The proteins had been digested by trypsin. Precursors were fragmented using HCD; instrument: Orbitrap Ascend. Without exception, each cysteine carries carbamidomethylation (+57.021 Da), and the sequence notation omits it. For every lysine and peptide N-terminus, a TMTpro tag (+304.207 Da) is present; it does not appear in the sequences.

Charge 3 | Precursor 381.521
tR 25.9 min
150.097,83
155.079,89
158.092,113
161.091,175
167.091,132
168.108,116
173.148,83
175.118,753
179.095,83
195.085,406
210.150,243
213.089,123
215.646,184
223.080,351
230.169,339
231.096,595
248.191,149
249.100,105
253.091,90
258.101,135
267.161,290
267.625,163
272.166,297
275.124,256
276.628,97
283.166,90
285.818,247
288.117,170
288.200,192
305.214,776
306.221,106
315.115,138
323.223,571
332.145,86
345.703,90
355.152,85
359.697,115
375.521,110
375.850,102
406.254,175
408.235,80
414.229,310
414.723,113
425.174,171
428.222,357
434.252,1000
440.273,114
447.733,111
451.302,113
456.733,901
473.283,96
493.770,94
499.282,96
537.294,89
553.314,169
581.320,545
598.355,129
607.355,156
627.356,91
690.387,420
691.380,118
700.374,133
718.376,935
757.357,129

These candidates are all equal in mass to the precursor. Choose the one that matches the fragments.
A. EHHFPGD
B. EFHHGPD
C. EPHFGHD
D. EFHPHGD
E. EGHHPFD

B.

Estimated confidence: 90%
Ions assigned: GP internal = 155.079; HG-CO internal = 167.091; HG internal = 195.085; y4++ = 213.089; y2 = 231.096; HH internal = 275.124; y3 = 288.117; tag ion = 305.214; HHG internal = 332.145; y6++ = 355.152; b3++ = 359.697; prec-H2O+++ = 375.521; prec-NH3+++ = 375.850; a1 = 406.254; y4 = 425.174; b4++ = 428.222; b1 = 434.252; b5-H2O++ = 447.733; b5++ = 456.733; b2 = 581.320; a3 = 690.387; b3-H2O = 700.374; b3 = 718.376